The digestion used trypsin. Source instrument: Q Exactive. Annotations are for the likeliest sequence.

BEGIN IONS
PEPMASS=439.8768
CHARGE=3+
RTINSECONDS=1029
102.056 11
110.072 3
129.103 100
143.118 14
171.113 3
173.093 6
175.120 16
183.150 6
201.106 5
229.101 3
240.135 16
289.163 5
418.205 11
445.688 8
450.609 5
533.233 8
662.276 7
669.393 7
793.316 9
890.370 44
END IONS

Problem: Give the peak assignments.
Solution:
mz,ion
102.056,imm. E
143.118,a2
171.113,b2
175.120,y1
201.106,int(PM-CO)
229.101,int(PM)
289.163,y2
418.205,y3
445.688,y7++
533.233,y4
662.276,y5
793.316,y6
890.370,y7

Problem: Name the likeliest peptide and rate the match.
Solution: VAEKPMEN(deam)ENR (98%)